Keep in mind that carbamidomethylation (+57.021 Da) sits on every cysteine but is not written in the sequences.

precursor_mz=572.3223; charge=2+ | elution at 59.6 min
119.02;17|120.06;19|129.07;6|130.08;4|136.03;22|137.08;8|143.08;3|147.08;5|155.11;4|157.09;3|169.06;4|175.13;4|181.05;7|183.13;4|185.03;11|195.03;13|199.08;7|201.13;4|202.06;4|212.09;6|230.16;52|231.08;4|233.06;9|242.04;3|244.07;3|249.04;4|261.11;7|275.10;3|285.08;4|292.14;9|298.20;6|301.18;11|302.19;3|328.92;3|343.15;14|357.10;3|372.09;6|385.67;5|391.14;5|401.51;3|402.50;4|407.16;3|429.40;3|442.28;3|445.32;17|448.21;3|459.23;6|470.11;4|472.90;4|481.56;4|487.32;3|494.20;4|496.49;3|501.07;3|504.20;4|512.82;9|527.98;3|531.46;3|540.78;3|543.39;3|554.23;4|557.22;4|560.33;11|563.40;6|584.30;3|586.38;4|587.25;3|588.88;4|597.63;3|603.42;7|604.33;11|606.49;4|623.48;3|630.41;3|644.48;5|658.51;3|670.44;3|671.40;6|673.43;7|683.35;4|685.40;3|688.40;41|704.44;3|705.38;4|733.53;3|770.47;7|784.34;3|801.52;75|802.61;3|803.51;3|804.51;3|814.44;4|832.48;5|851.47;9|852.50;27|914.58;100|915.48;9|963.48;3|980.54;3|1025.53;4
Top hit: TQIIQDFLR[Label:13C(6)15N(4)] (confidence 0.99)
PTMs: a heavy SILAC label on R9; Molecular formula: C45[13C]6H84N10[15N]4O15; Theoretical neutral mass: 1142.6323 Da; Backbone bonds with an ion: 7 of 8; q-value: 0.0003; Taxon: Homo sapiens; Neutral mass: 1142.630 Da
Ion assignments: 120.06 (immonium F), 185.03 (y1), 212.09 (b2-H2O), 230.16 (b2), 298.20 (y2), 343.15 (b3), 445.32 (y3), 512.82 (y8-H2O²⁺), 560.33 (y4), 584.30 (b5), 670.44 (y5-H2O), 688.40 (y5), 801.52 (y6), 802.61 (y6 13C), 914.58 (y7), 915.48 (y7 13C)

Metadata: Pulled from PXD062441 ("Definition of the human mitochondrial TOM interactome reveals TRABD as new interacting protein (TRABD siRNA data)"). The biological source of the sample is Homo sapiens. Conditions of this sample: strain: HEK293 Flp-In T-REx; material: whole cell lysate; medium: SILAC DMEM high glucose with 10% dialyzed FBS; time: 72 h after siRNA transfection; silac mix: TRABD siRNA versus non-targeting siRNA. Digestion was done with trypsin. How were the spectra acquired? On Orbitrap Ascend, using HCD. Fragment m/z values are accurate only to about 0.5.